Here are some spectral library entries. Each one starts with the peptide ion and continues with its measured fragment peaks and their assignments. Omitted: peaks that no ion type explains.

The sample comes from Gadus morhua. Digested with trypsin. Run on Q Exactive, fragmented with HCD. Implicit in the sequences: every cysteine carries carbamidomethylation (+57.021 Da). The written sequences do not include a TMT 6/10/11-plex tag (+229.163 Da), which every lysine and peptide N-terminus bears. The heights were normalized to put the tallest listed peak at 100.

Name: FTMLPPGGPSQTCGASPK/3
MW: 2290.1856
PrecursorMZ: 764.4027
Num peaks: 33
120.081 7 F immonium
133.043 3 C(cam) immonium
155.082 3 int(PG)
157.097 4 int(PS-CO)
167.082 3 int(PS-H2O)
185.092 5 int(PS)
212.103 5 int(PGG)
230.170 33 tag ion
252.134 4 int(PPG)
289.096 4 int(CGA)
295.140 3 int(PSQ-H2O)
309.156 10 int(PPGG)
313.151 4 int(PSQ)
376.276 28 y1
377.239 7 b1
473.329 73 y2
478.286 17 b2
493.241 6 int(PPGGPS)
542.351 3 y3-H2O
560.361 28 y3
581.332 10 a3
591.316 4 b3-H2O
609.327 62 b3
631.398 8 y4
688.420 23 y5
694.417 13 a4
722.411 100 b4
785.399 5 y14^2+
819.464 5 b5
848.450 18 y6
949.498 15 y7
973.539 5 b7
1030.560 13 b8
Assignment confidence: confident, 99%

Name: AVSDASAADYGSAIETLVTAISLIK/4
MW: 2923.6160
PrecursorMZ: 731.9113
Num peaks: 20
136.076 56 Y immonium
230.170 54 tag ion
258.108 8 int(AAD)
376.275 100 y1
400.276 13 b2
489.359 90 y2
602.334 35 b4
602.443 36 y3
673.371 34 b5
689.475 63 y4
742.392 51 b6-H2O
760.403 44 b6
802.559 27 y5
813.430 9 b7-H2O
831.440 26 b7
873.595 14 y6
902.476 14 b8
974.644 22 y7
1017.503 65 b9
1073.712 9 y8
Assignment confidence: confident, 99%

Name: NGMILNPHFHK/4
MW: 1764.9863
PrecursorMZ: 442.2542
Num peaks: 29
110.072 28 H immonium
120.081 4 F immonium
207.124 9 int(PH-CO)
228.134 6 int(LN)
230.170 28 tag ion
235.119 42 int(PH)
257.140 13 int(HF-CO)
257.171 8 y2^2+
285.134 18 int(HF)
330.705 9 y3^2+
344.213 20 b1
349.161 3 int(NPH)
373.239 13 a2
376.275 49 y1
382.187 6 int(PHF)
399.234 23 y4^2+
401.234 99 b2
447.761 28 y5^2+
496.267 3 y6-NH3^2+
504.280 41 a3
513.335 66 y2
532.275 100 b3
561.324 7 y7^2+
617.364 8 a4
645.359 27 b4
660.403 55 y3
758.443 3 b5
797.462 7 y4
894.513 4 y5
Assignment confidence: confident, 99%

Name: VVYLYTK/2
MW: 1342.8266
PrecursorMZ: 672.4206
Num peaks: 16
136.076 7 Y immonium
230.171 100 tag ion
301.244 20 a1
329.239 36 b1
376.276 33 y1
400.313 4 a2
428.308 23 b2
477.324 19 y2
563.378 3 a3
591.371 23 b3
640.388 18 y3
704.456 16 b4
753.473 12 y4
867.520 7 b5
916.536 15 y5
1015.604 17 y6
Assignment confidence: confident, 99%

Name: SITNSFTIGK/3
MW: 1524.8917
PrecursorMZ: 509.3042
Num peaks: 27
120.081 62 F immonium
221.128 2 int(FT-CO)
230.170 17 tag ion
231.113 2 int(FT-H2O)
249.123 3 int(FT)
317.202 9 b1
376.275 16 y1
402.291 5 a2
412.275 2 b2-H2O
430.285 17 b2
433.296 100 y2
513.323 7 b3-H2O
531.333 19 b3
546.381 33 y3
617.382 4 a4
627.366 5 b4-H2O
645.376 33 b4
647.428 24 y4
704.414 13 a5
714.398 20 b5-H2O
732.408 39 b5
794.496 2 y5
851.481 5 a6
861.471 2 b6-H2O
879.477 8 b6
962.513 10 b7-H2O
980.524 4 b7
Assignment confidence: confident, 99%

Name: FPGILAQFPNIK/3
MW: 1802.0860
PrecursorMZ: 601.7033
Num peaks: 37
120.081 38 F immonium
155.081 2 int(PG)
157.133 2 int(LA-CO)
184.108 4 int(PN-CO)
185.128 5 int(LA)
200.103 11 int(AQ)
212.103 22 int(PN)
230.170 31 tag ion
268.165 5 int(PGI)
313.186 2 int(LAQ)
325.187 3 int(PNI)
342.218 4 y4-NH3^2+
349.243 8 a1
350.731 15 y4^2+
376.275 53 y1
377.238 33 b1
381.249 2 int(PGIL)
424.265 2 y5^2+
452.286 2 int(PGILA)
474.291 2 b2
489.359 27 y2
531.313 31 b3
580.345 4 int(PGILAQ)
586.376 9 y3-NH3
603.402 34 y3
616.401 20 a4
644.397 100 b4
683.427 4 y4-NH3
700.455 92 y4
729.486 3 a5
757.481 43 b5
828.518 27 b6
847.521 9 y5
928.581 4 a7
956.576 19 b7
1075.651 2 a8
1103.645 2 b8
Assignment confidence: confident, 99%